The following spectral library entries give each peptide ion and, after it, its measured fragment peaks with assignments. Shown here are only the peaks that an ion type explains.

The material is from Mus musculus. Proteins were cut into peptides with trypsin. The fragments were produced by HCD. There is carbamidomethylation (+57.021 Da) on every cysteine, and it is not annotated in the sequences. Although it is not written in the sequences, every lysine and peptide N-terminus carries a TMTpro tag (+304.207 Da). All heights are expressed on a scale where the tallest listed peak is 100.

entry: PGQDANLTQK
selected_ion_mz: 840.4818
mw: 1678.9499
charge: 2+
msms:
  230.113: 3  # TQ internal
  305.214: 40  # whole tag
  451.320: 66  # y1
  459.289: 12  # b2
  559.353: 7  # a3
  561.367: 3  # y2-H2O
  562.352: 10  # y2-NH3
  579.379: 35  # y2
  587.348: 29  # b3
  680.426: 60  # y3
  702.375: 100  # b4
  773.411: 28  # b5
  793.511: 35  # y4
  831.478: 28  # parent-H2O^2+
  831.969: 71  # parent-NH3^2+
  859.460: 8  # a6
  887.454: 59  # b6
  907.552: 32  # y5
  961.566: 4  # y6-NH3
  972.544: 11  # a7
  978.591: 69  # y6
  1000.538: 60  # b7
  1073.593: 4  # a8
  1075.611: 4  # y7-H2O
  1083.576: 10  # b8-H2O
  1084.566: 4  # b8-NH3
  1093.617: 29  # y7
  1101.587: 30  # b8
  1201.647: 5  # a9
  1204.646: 4  # y8-NH3
  1211.634: 10  # b9-H2O
  1212.613: 4  # b9-NH3
  1221.671: 6  # y8
  1229.645: 28  # b9
  1278.699: 9  # y9
Confidence: firm, 99%

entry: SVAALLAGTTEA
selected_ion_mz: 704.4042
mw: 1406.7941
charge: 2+
msms:
  159.076: 3  # GT internal
  185.092: 13  # TT-H2O internal
  185.128: 2  # AL internal
  201.087: 11  # y2-H2O
  203.103: 4  # TT internal
  219.098: 2  # y2
  231.097: 11  # TE internal
  242.150: 3  # VAA internal
  302.135: 2  # y3-H2O
  320.145: 3  # y3
  392.247: 3  # b1
  460.203: 5  # y5-H2O
  491.316: 7  # b2
  562.352: 12  # b3
  633.389: 59  # b4
  718.478: 5  # a5
  746.473: 100  # b5
  831.565: 2  # a6
  859.557: 35  # b6
  930.594: 28  # b7
  987.615: 12  # b8
  1070.651: 3  # b9-H2O
  1088.662: 3  # b9
  1171.710: 2  # b10-H2O
Confidence: firm, 99%

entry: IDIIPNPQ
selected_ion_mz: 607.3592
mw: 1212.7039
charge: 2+
msms:
  147.076: 16  # y1
  184.108: 1  # PN-CO internal
  212.103: 9  # PN internal
  226.119: 1  # y2-H2O
  227.103: 5  # y2-NH3
  244.129: 100  # y2
  305.214: 1  # whole tag
  309.156: 1  # PNP internal
  358.172: 2  # y3
  390.303: 2  # a1
  418.299: 6  # b1
  438.199: 3  # y4-NH3
  455.225: 10  # y4
  533.326: 26  # b2
  598.846: 1  # parent-NH3^2+
  618.415: 4  # a3
  646.410: 45  # b3
  731.499: 7  # a4
  741.483: 1  # b4-H2O
  759.493: 72  # b4
  856.547: 2  # b5
  942.595: 3  # a6
  970.589: 19  # b6
Confidence: firm, 99%

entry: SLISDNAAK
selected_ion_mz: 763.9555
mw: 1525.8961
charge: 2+
msms:
  305.214: 27  # whole tag
  364.252: 9  # a1
  392.247: 66  # b1
  451.320: 79  # y1
  477.336: 13  # a2
  487.322: 10  # b2-H2O
  505.331: 83  # b2
  522.357: 56  # y2
  590.420: 15  # a3
  593.394: 34  # y3
  618.415: 86  # b3
  687.437: 4  # b4-H2O
  690.410: 7  # y4-NH3
  705.447: 20  # b4
  707.437: 87  # y4
  754.950: 48  # parent-H2O^2+
  802.463: 5  # b5-H2O
  820.474: 99  # b5
  822.464: 24  # y5
  892.471: 4  # y6-NH3
  906.518: 7  # a6
  909.496: 100  # y6
  934.517: 49  # b6
  977.559: 12  # a7
  1005.554: 61  # b7
  1022.580: 42  # y7
  1048.598: 4  # a8
  1058.579: 3  # b8-H2O
  1076.590: 57  # b8
  1135.668: 26  # y8
Confidence: firm, 99%